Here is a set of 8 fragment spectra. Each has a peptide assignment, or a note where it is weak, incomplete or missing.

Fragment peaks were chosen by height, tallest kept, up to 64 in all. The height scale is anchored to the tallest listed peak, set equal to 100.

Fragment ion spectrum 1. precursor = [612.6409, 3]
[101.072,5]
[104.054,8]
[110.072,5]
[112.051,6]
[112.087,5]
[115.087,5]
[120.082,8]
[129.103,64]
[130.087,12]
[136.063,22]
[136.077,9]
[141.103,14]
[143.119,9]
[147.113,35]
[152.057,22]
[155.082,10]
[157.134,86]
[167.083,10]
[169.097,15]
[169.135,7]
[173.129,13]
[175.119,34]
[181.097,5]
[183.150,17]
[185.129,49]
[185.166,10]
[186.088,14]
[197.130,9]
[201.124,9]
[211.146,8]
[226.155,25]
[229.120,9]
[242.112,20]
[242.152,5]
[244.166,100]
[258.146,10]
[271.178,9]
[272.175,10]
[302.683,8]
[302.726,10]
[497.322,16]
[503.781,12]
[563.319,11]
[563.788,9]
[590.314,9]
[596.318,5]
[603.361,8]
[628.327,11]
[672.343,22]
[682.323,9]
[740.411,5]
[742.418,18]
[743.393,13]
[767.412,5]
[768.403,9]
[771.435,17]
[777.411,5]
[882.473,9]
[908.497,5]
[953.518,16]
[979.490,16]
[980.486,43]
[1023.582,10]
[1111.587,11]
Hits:
- ALAGGLGSGTAS(+79.97)AGSTPRPK (0.80)
- ALAGGLGSGTASAGST(+79.97)PRPK (0.05)
Protein match: G-patch domain-containing protein (NCU06950, Q7S0X4)
Fragment matches, assuming the first:
[101.072,5] "none"
[104.054,8] "none"
[110.072,5] "none"
[112.051,6] "none"
[112.087,5] "imm(R-NH3)"
[115.087,5] "none"
[120.082,8] "none"
[129.103,64] "y(1)-H2O+"
[130.087,12] "y(1)-NH3+"
[136.063,22] "none"
[136.077,9] "none"
[141.103,14] "none"
[143.119,9] "none"
[147.113,35] "y(1)+"
[152.057,22] "none"
[155.082,10] "none"
[157.134,86] "a(2)+"
[167.083,10] "none"
[169.097,15] "none"
[169.135,7] "none"
[173.129,13] "none"
[175.119,34] "none"
[181.097,5] "none"
[183.150,17] "none"
[185.129,49] "b(2)+"
[185.166,10] "none"
[186.088,14] "AGG internal"
[197.130,9] "none"
[201.124,9] "none"
[211.146,8] "none"
[226.155,25] "y(2)-H2O+"
[229.120,9] "none"
[242.112,20] "none"
[242.152,5] "LAG internal"
[244.166,100] "y(2)+"
[258.146,10] "LGS internal"
[271.178,9] "none"
[272.175,10] "none"
[302.683,8] "none"
[302.726,10] "none"
[497.322,16] "y(4)+"
[503.781,12] "none"
[563.319,11] "none"
[563.788,9] "none"
[590.314,9] "none"
[596.318,5] "none"
[603.361,8] "none"
[628.327,11] "y(14)-H3PO4++"
[672.343,22] "none"
[682.323,9] "none"
[740.411,5] "none"
[742.418,18] "y(7)+"
[743.393,13] "none"
[767.412,5] "b(10)-H2O+"
[768.403,9] "none"
[771.435,17] "none"
[777.411,5] "y(18)-H3PO4++"
[882.473,9] "y(9)-H3PO4+"
[908.497,5] "none"
[953.518,16] "y(10)-H3PO4+"
[979.490,16] "none"
[980.486,43] "none"
[1023.582,10] "none"
[1111.587,11] "y(12)-H3PO4+"

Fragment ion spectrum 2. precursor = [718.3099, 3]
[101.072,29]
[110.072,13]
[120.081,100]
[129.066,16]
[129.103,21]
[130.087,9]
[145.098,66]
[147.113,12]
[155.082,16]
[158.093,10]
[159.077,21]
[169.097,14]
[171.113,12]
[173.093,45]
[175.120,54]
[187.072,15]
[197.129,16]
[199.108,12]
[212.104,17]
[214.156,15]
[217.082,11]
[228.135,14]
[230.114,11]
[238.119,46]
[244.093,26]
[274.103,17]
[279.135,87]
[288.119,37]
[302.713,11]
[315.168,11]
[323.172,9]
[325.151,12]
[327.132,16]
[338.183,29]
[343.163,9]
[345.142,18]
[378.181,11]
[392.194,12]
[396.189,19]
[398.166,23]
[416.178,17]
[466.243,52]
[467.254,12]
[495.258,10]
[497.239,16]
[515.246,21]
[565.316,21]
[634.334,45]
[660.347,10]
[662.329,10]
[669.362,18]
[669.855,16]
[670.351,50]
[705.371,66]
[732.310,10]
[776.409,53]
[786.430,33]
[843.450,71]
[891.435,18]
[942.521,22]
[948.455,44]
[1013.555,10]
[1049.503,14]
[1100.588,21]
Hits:
- TADAGVQTDFTGDAAS(+79.97)VQYR (0.99)
Backbone bonds with an ion: 9 of 19
Protein match: histidine kinase (NCU01823, Q7RWB9)
Fragment matches:
[101.072,29] "imm(Q)"
[110.072,13] "none"
[120.081,100] "imm(F)"
[129.066,16] "AG internal"
[129.103,21] "none"
[130.087,9] "none"
[145.098,66] "a(2)+"
[147.113,12] "none"
[155.082,16] "b(2)-H2O+"
[158.093,10] "y(1)-NH3+"
[159.077,21] "TG internal"
[169.097,14] "none"
[171.113,12] "none"
[173.093,45] "b(2)+"
[175.120,54] "y(1)+"
[187.072,15] "AD internal"
[197.129,16] "none"
[199.108,12] "none"
[212.104,17] "QT-H2O internal"
[214.156,15] "none"
[217.082,11] "TD internal"
[228.135,14] "VQ internal"
[230.114,11] "QT internal"
[238.119,46] "none"
[244.093,26] "DAG internal"
[274.103,17] "TGD internal"
[279.135,87] "none"
[288.119,37] "b(3)+"
[302.713,11] "none"
[315.168,11] "none"
[323.172,9] "none"
[325.151,12] "none"
[327.132,16] "QTD-H2O internal"
[338.183,29] "y(2)+"
[343.163,9] "DAGV internal"
[345.142,18] "QTD internal"
[378.181,11] "none"
[392.194,12] "none"
[396.189,19] "none"
[398.166,23] "b(5)-H2O+"
[416.178,17] "b(5)+"
[466.243,52] "y(3)+"
[467.254,12] "none"
[495.258,10] "none"
[497.239,16] "b(6)-H2O+"
[515.246,21] "b(6)+"
[565.316,21] "y(4)+"
[634.334,45] "y(5)-H3PO4+"
[660.347,10] "none"
[662.329,10] "none"
[669.362,18] "none"
[669.855,16] "none"
[670.351,50] "none"
[705.371,66] "y(6)-H3PO4+"
[732.310,10] "y(5)+"
[776.409,53] "y(7)-H3PO4+"
[786.430,33] "none"
[843.450,71] "none"
[891.435,18] "y(8)-H3PO4+"
[942.521,22] "none"
[948.455,44] "y(9)-H3PO4+"
[1013.555,10] "none"
[1049.503,14] "y(10)-H3PO4+"
[1100.588,21] "none"

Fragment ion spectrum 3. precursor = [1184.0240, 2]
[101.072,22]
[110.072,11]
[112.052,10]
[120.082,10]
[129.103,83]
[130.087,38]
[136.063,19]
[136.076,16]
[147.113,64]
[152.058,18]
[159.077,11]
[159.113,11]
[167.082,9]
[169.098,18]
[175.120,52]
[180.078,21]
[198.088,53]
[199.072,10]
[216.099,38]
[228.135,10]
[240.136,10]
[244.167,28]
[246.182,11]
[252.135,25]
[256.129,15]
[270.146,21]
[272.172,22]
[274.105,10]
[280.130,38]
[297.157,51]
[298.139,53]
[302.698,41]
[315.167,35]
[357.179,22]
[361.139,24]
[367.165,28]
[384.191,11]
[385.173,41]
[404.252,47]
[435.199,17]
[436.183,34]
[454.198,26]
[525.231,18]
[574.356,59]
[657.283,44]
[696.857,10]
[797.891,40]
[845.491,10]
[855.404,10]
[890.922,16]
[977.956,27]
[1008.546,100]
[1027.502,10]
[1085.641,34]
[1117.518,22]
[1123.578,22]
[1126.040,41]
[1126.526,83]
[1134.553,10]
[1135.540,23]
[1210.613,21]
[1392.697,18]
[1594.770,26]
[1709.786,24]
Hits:
- QSVSSADSDS(+79.97)LSDYRDGLTGVK (0.85)
- QSVSSADS(+79.97)DSLSDYRDGLTGVK (0.10)
Backbone bonds with an ion: 10 of 21
Protein match: Developmental regulator flbA (NCU08319, V5IQ27)
Fragment matches, assuming the first:
[101.072,22] "a(1)+"
[110.072,11] "none"
[112.052,10] "none"
[120.082,10] "none"
[129.103,83] "y(1)-H2O+"
[130.087,38] "y(1)-NH3+"
[136.063,19] "none"
[136.076,16] "imm(Y)"
[147.113,64] "y(1)+"
[152.058,18] "none"
[159.077,11] "SA internal"
[159.113,11] "none"
[167.082,9] "none"
[169.098,18] "none"
[175.120,52] "none"
[180.078,21] "none"
[198.088,53] "b(2)-H2O+"
[199.072,10] "b(2)-NH3+"
[216.099,38] "b(2)+"
[228.135,10] "none"
[240.136,10] "none"
[244.167,28] "none"
[246.182,11] "y(2)+"
[252.135,25] "none"
[256.129,15] "none"
[270.146,21] "none"
[272.172,22] "none"
[274.105,10] "SAD internal"
[280.130,38] "none"
[297.157,51] "b(3)-H2O+"
[298.139,53] "b(3)-NH3+"
[302.698,41] "none"
[315.167,35] "b(3)+"
[357.179,22] "none"
[361.139,24] "SSAD internal"
[367.165,28] "none"
[384.191,11] "b(4)-H2O+"
[385.173,41] "b(4)-NH3+"
[404.252,47] "y(4)+"
[435.199,17] "DYR internal"
[436.183,34] "none"
[454.198,26] "none"
[525.231,18] "none"
[574.356,59] "y(6)+"
[657.283,44] "b(7)-H2O+"
[696.857,10] "y(13)-H3PO4++"
[797.891,40] "y(15)-H3PO4++"
[845.491,10] "y(8)+"
[855.404,10] "y(16)-H3PO4++"
[890.922,16] "y(17)-H3PO4++"
[977.956,27] "y(19)-H3PO4++"
[1008.546,100] "y(9)+"
[1027.502,10] "y(20)-H3PO4++"
[1085.641,34] "none"
[1117.518,22] "none"
[1123.578,22] "y(10)+"
[1126.040,41] "none"
[1126.526,83] "none"
[1134.553,10] "none"
[1135.540,23] "none"
[1210.613,21] "y(11)+"
[1392.697,18] "none"
[1594.770,26] "y(15)-H3PO4+"
[1709.786,24] "y(16)-H3PO4+"

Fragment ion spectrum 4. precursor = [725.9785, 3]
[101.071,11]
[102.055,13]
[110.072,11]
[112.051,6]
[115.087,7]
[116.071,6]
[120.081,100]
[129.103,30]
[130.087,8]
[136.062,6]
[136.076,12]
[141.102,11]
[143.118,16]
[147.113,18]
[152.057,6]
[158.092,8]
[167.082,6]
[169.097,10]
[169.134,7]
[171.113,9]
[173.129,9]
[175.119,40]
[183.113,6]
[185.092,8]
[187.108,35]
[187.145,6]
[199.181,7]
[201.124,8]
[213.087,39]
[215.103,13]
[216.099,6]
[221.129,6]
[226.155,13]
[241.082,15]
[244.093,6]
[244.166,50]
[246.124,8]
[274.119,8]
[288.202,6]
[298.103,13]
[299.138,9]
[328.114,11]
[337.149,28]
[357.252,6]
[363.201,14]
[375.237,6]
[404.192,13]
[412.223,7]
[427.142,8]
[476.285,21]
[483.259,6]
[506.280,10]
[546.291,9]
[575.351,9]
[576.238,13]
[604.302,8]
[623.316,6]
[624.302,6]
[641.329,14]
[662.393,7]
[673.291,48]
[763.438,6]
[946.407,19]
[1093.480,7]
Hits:
- DVFPDDVS(+79.97)IDDDTSVISTR (0.85)
Backbone bonds with an ion: 7 of 18
Protein match: Mitochondrial division protein 1 (mdv1, Q7S8R5)
Fragment matches:
[101.071,11] "none"
[102.055,13] "none"
[110.072,11] "none"
[112.051,6] "none"
[115.087,7] "none"
[116.071,6] "none"
[120.081,100] "imm(F)"
[129.103,30] "none"
[130.087,8] "none"
[136.062,6] "none"
[136.076,12] "none"
[141.102,11] "none"
[143.118,16] "none"
[147.113,18] "none"
[152.057,6] "none"
[158.092,8] "y(1)-NH3+"
[167.082,6] "none"
[169.097,10] "none"
[169.134,7] "none"
[171.113,9] "none"
[173.129,9] "none"
[175.119,40] "y(1)+"
[183.113,6] "none"
[185.092,8] "none"
[187.108,35] "a(2)+"
[187.145,6] "none"
[199.181,7] "none"
[201.124,8] "none"
[213.087,39] "none"
[215.103,13] "b(2)+"
[216.099,6] "none"
[221.129,6] "none"
[226.155,13] "none"
[241.082,15] "none"
[244.093,6] "none"
[244.166,50] "none"
[246.124,8] "none"
[274.119,8] "none"
[288.202,6] "none"
[298.103,13] "none"
[299.138,9] "none"
[328.114,11] "PDD internal"
[337.149,28] "none"
[357.252,6] "none"
[363.201,14] "y(3)+"
[375.237,6] "none"
[404.192,13] "none"
[412.223,7] "none"
[427.142,8] "none"
[476.285,21] "y(4)+"
[483.259,6] "none"
[506.280,10] "none"
[546.291,9] "none"
[575.351,9] "y(5)+"
[576.238,13] "none"
[604.302,8] "none"
[623.316,6] "none"
[624.302,6] "none"
[641.329,14] "none"
[662.393,7] "y(6)+"
[673.291,48] "none"
[763.438,6] "y(7)+"
[946.407,19] "none"
[1093.480,7] "none"

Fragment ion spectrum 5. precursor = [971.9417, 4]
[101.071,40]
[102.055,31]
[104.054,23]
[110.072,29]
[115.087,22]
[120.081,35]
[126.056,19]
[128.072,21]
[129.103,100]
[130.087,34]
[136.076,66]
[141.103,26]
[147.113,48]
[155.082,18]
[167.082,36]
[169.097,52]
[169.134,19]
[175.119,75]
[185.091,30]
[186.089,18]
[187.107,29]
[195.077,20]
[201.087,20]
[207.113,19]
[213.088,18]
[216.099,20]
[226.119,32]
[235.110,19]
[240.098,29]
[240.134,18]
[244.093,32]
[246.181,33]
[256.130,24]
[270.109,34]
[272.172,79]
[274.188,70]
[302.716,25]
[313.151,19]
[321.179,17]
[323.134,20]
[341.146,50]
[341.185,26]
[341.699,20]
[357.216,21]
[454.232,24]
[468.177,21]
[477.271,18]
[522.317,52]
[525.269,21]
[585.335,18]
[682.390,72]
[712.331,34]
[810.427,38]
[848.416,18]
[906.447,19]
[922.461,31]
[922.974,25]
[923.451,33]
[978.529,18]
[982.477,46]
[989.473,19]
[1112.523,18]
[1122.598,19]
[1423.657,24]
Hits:
- QGTES(+79.97)PALATSSTPDKPASLAAGNEPSQEGDSSNPHIR (0.40)
- QGTESPALATSST(+79.97)PDKPASLAAGNEPSQEGDSSNPHIR (0.05)
Fragment matches, assuming the first:
[101.071,40] "a(1)+"
[102.055,31] "imm(E)"
[104.054,23] "none"
[110.072,29] "imm(H)"
[115.087,22] "none"
[120.081,35] "none"
[126.056,19] "none"
[128.072,21] "none"
[129.103,100] "none"
[130.087,34] "none"
[136.076,66] "none"
[141.103,26] "none"
[147.113,48] "none"
[155.082,18] "none"
[167.082,36] "none"
[169.097,52] "none"
[169.134,19] "none"
[175.119,75] "y(1)+"
[185.091,30] "none"
[186.089,18] "b(2)+"
[187.107,29] "none"
[195.077,20] "none"
[201.087,20] "none"
[207.113,19] "none"
[213.088,18] "none"
[216.099,20] "none"
[226.119,32] "none"
[235.110,19] "none"
[240.098,29] "none"
[240.134,18] "none"
[244.093,32] "none"
[246.181,33] "none"
[256.130,24] "PAS internal"
[270.109,34] "b(3)-NH3+"
[272.172,79] "none"
[274.188,70] "none"
[302.716,25] "none"
[313.151,19] "PSQ internal"
[321.179,17] "none"
[323.134,20] "NEP-H2O internal"
[341.146,50] "NEP internal"
[341.185,26] "PDK internal"
[341.699,20] "none"
[357.216,21] "ALAT internal"
[454.232,24] "none"
[468.177,21] "none"
[477.271,18] "none"
[522.317,52] "y(4)+"
[525.269,21] "none"
[585.335,18] "none"
[682.390,72] "none"
[712.331,34] "y(13)++"
[810.427,38] "y(7)+"
[848.416,18] "none"
[906.447,19] "none"
[922.461,31] "none"
[922.974,25] "none"
[923.451,33] "none"
[978.529,18] "none"
[982.477,46] "y(9)+"
[989.473,19] "none"
[1112.523,18] "b(12)-H3PO4+"
[1122.598,19] "none"
[1423.657,24] "y(13)+"

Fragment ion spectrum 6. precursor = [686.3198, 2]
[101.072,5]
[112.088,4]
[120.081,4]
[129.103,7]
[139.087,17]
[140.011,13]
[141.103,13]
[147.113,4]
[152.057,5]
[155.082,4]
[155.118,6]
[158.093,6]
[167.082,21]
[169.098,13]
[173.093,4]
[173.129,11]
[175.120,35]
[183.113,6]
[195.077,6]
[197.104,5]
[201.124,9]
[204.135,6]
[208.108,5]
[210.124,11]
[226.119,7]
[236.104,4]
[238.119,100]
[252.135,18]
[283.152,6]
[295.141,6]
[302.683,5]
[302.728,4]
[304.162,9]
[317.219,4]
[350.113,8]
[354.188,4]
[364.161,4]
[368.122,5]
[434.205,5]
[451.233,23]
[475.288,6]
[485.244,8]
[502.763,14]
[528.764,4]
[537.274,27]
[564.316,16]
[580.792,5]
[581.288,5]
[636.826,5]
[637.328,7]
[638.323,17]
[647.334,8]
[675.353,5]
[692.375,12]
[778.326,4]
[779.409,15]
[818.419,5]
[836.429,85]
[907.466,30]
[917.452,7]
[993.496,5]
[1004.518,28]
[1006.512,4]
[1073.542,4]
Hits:
- LSS(+79.97)PAGSQIFER (0.99)
Backbone bonds with an ion: 10 of 11
Protein match: Uncharacterized protein (NCU04227, Q1K6U6)
Fragment matches:
[101.072,5] "imm(Q)"
[112.088,4] "imm(R-NH3)"
[120.081,4] "imm(F)"
[129.103,7] "none"
[139.087,17] "none"
[140.011,13] "none"
[141.103,13] "PA-CO internal"
[147.113,4] "none"
[152.057,5] "none"
[155.082,4] "none"
[155.118,6] "none"
[158.093,6] "y(1)-NH3+"
[167.082,21] "none"
[169.098,13] "PA internal"
[173.093,4] "none"
[173.129,11] "a(2)+"
[175.120,35] "y(1)+"
[183.113,6] "b(2)-H2O+"
[195.077,6] "none"
[197.104,5] "none"
[201.124,9] "b(2)+"
[204.135,6] "none"
[208.108,5] "none"
[210.124,11] "none"
[226.119,7] "PAG internal"
[236.104,4] "none"
[238.119,100] "none"
[252.135,18] "none"
[283.152,6] "none"
[295.141,6] "none"
[302.683,5] "none"
[302.728,4] "none"
[304.162,9] "y(2)+"
[317.219,4] "none"
[350.113,8] "b(3)-H2O+"
[354.188,4] "none"
[364.161,4] "none"
[368.122,5] "b(3)+"
[434.205,5] "y(3)-NH3+"
[451.233,23] "y(3)+"
[475.288,6] "none"
[485.244,8] "none"
[502.763,14] "y(9)++"
[528.764,4] "none"
[537.274,27] "y(10)-H3PO4++"
[564.316,16] "y(4)+"
[580.792,5] "y(11)-H3PO4++"
[581.288,5] "y(11)-H3PO4++ isotope"
[636.826,5] "none"
[637.328,7] "precursor-H3PO4++"
[638.323,17] "none"
[647.334,8] "none"
[675.353,5] "y(5)-NH3+"
[692.375,12] "y(5)+"
[778.326,4] "none"
[779.409,15] "y(6)+"
[818.419,5] "y(7)-H2O+"
[836.429,85] "y(7)+"
[907.466,30] "y(8)+"
[917.452,7] "none"
[993.496,5] "none"
[1004.518,28] "y(9)+"
[1006.512,4] "none"
[1073.542,4] "y(10)-H3PO4+"

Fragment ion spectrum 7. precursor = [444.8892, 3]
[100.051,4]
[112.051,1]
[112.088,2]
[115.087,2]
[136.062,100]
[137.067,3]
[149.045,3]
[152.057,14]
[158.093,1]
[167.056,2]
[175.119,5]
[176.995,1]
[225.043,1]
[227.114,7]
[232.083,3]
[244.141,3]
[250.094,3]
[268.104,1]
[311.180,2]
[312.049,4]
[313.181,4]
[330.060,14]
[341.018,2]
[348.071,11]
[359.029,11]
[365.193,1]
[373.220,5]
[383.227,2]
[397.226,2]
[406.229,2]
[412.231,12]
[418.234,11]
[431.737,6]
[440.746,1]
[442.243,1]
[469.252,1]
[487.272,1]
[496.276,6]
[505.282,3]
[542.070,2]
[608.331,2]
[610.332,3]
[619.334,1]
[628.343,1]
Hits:
- SRPGARPAS(+79.97)PTR (0.99)
Backbone bonds with an ion: 6 of 11
Protein match: HCP-like protein (NCU03054, Q7SCK7)
Fragment matches:
[100.051,4] "none"
[112.051,1] "none"
[112.088,2] "imm(R-NH3)"
[115.087,2] "none"
[136.062,100] "none"
[137.067,3] "none"
[149.045,3] "none"
[152.057,14] "none"
[158.093,1] "y(1)-NH3+"
[167.056,2] "none"
[175.119,5] "y(1)+"
[176.995,1] "none"
[225.043,1] "none"
[227.114,7] "b(2)-NH3+"
[232.083,3] "none"
[244.141,3] "b(2)+"
[250.094,3] "none"
[268.104,1] "none"
[311.180,2] "none"
[312.049,4] "none"
[313.181,4] "b(6)++"
[330.060,14] "none"
[341.018,2] "none"
[348.071,11] "none"
[359.029,11] "none"
[365.193,1] "none"
[373.220,5] "y(3)+"
[383.227,2] "none"
[397.226,2] "b(8)++"
[406.229,2] "none"
[412.231,12] "precursor-H3PO4+++"
[418.234,11] "none"
[431.737,6] "b(9)-H3PO4++"
[440.746,1] "none"
[442.243,1] "y(4)-H3PO4+"
[469.252,1] "b(5)+"
[487.272,1] "none"
[496.276,6] "y(10)-H3PO4++"
[505.282,3] "none"
[542.070,2] "none"
[608.331,2] "b(6)-NH3+"
[610.332,3] "y(6)-H3PO4+"
[619.334,1] "none"
[628.343,1] "none"

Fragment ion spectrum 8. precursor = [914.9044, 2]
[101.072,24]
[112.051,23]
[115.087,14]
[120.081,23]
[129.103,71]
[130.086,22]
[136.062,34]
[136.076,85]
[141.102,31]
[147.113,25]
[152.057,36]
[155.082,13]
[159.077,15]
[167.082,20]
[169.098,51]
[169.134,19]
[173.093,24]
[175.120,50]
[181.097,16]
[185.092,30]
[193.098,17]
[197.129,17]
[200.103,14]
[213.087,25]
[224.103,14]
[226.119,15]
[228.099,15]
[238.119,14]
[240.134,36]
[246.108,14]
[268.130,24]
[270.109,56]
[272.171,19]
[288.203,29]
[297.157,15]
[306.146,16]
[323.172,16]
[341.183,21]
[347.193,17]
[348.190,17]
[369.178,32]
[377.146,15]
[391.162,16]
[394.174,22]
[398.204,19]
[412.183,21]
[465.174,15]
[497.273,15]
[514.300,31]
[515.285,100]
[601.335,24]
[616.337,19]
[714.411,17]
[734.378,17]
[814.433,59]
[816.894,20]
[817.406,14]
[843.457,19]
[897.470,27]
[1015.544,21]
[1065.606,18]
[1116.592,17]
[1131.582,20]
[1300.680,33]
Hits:
- SSGPDGVSFT(+79.97)PTTPAAEK (0.60)
- SSGPDGVS(+79.97)FTPTTPAAEK (0.25)
Protein match: Uncharacterized protein (NCU01908, Q7SH98)
Fragment matches, assuming the first:
[101.072,24] "none"
[112.051,23] "none"
[115.087,14] "none"
[120.081,23] "imm(F)"
[129.103,71] "y(1)-H2O+"
[130.086,22] "y(1)-NH3+"
[136.062,34] "none"
[136.076,85] "none"
[141.102,31] "none"
[147.113,25] "y(1)+"
[152.057,36] "none"
[155.082,13] "none"
[159.077,15] "none"
[167.082,20] "none"
[169.098,51] "none"
[169.134,19] "none"
[173.093,24] "none"
[175.120,50] "none"
[181.097,16] "none"
[185.092,30] "none"
[193.098,17] "none"
[197.129,17] "none"
[200.103,14] "none"
[213.087,25] "none"
[224.103,14] "none"
[226.119,15] "none"
[228.099,15] "none"
[238.119,14] "none"
[240.134,36] "none"
[246.108,14] "none"
[268.130,24] "none"
[270.109,56] "none"
[272.171,19] "none"
[288.203,29] "none"
[297.157,15] "none"
[306.146,16] "none"
[323.172,16] "none"
[341.183,21] "none"
[347.193,17] "y(3)+"
[348.190,17] "none"
[369.178,32] "none"
[377.146,15] "none"
[391.162,16] "none"
[394.174,22] "none"
[398.204,19] "none"
[412.183,21] "none"
[465.174,15] "none"
[497.273,15] "y(5)-H2O+"
[514.300,31] "none"
[515.285,100] "y(5)+"
[601.335,24] "none"
[616.337,19] "y(6)+"
[714.411,17] "none"
[734.378,17] "none"
[814.433,59] "y(8)+"
[816.894,20] "none"
[817.406,14] "none"
[843.457,19] "none"
[897.470,27] "y(9)-H3PO4+"
[1015.544,21] "none"
[1065.606,18] "none"
[1116.592,17] "none"
[1131.582,20] "y(11)-H3PO4+"
[1300.680,33] "none"

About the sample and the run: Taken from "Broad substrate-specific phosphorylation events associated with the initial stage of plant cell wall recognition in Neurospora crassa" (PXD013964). The material is from Neurospora crassa. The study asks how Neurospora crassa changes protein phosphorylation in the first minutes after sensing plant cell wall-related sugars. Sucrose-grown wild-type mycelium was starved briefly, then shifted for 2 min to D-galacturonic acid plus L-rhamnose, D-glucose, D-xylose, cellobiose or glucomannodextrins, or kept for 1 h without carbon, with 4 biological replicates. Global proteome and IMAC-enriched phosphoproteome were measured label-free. The enzyme used for digestion was trypsin. Instrument of acquisition: Q Exactive.